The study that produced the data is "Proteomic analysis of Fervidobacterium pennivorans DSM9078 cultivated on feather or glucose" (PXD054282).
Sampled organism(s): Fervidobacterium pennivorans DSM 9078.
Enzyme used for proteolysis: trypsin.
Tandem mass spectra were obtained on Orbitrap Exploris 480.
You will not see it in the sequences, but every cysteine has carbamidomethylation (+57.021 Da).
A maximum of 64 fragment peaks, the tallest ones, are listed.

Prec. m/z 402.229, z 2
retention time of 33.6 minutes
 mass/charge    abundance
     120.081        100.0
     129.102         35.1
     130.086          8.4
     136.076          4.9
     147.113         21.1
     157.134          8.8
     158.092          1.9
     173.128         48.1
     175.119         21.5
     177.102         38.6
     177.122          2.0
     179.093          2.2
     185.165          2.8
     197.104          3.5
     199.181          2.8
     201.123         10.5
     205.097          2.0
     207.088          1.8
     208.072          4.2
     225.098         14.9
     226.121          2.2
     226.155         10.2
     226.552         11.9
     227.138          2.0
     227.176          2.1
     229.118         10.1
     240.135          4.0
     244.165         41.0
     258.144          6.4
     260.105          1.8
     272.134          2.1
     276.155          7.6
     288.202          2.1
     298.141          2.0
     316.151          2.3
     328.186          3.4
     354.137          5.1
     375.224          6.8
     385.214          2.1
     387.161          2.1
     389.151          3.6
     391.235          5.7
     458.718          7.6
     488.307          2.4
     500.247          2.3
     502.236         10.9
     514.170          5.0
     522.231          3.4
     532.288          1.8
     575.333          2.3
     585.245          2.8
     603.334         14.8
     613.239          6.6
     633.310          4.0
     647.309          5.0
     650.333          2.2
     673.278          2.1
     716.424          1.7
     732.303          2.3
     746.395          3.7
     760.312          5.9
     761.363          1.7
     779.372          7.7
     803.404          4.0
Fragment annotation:
* 147.113 = y1
* 276.155 = y2
* 375.224 = y3
* 488.307 = y4
* 603.334 = y5
* 716.424 = y6
* 201.123 = b2
* 316.151 = b3
* 129.102 = y1-H2O
* 130.086 = y1-NH3
* 258.144 = y2-H2O
* 298.141 = b3-H2O
* 173.128 = a2
* 328.186 = internal DIV
Proposed sequence: SLDIVEK, 0.99
Mods: none | Calculated monoisotopic mass: 802.4436 Da | Cleavages seen: 6 of 6 | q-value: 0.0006 | Protein match: PhoH-like protein (Ferpe_1096, H9UCF8) | Residues: 52-58 | Protein's organism: Fervidobacterium pennivorans | Neutral mass: 802.443 Da | Order taken from the database: none